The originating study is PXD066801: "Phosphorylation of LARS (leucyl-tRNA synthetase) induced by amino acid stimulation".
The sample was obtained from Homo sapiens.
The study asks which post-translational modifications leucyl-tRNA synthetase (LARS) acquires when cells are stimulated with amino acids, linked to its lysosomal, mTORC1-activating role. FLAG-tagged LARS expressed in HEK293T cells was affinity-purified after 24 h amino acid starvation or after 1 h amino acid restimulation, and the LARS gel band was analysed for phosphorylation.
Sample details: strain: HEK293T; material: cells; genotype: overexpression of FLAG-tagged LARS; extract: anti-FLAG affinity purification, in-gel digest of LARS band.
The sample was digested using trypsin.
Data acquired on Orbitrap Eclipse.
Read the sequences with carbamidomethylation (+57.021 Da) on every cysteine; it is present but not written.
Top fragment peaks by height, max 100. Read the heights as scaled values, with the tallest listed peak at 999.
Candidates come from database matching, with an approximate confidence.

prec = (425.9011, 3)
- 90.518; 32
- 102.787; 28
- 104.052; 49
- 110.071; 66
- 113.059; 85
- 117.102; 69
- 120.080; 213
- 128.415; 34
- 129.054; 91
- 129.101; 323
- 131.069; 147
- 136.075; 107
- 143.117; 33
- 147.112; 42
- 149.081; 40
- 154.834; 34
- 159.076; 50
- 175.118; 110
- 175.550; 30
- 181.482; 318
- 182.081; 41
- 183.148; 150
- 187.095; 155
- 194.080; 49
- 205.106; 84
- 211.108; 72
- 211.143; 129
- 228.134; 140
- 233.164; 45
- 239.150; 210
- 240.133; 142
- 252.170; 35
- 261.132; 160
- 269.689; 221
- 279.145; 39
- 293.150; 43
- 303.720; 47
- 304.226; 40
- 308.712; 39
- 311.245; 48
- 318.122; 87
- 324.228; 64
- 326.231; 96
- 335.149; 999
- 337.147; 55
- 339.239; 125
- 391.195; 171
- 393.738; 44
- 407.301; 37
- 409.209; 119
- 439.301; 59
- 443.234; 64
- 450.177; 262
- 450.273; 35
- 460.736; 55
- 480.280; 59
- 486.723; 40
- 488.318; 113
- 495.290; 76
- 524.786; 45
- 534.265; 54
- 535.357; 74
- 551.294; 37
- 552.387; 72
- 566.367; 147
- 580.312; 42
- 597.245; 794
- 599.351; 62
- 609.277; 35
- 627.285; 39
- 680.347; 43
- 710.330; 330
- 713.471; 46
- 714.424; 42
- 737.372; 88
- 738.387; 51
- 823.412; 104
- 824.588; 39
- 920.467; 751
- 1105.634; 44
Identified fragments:
- imm F, 120.080
- y1, 175.118
- internal-PI-CO, 183.148
- b2-NH3, 211.108
- internal-PI, 211.143
- b2, 228.134
- y2-NH3, 318.122
- internal-PII, 324.228
- y2, 335.149
- internal-KPI, 339.239
- y3, 450.177
- y7(2+), 460.736
- y8(2+), 524.786
- b9(2+), 551.294
- b5, 566.367
- y4, 597.245
- y5, 710.330
- y6, 823.412
- y7, 920.467
Candidate peptides:
1. VQKPIIFDCR, 0.99
Modifications: only the fixed ones
Chemical formula: C57H94N16O15S
Precursor mass error: +0.7 ppm
Matched intensity: 50%
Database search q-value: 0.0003
Taxon: Homo sapiens
Neutral mass: 1274.681 Da
Residues the ladder does not order: V1-Q2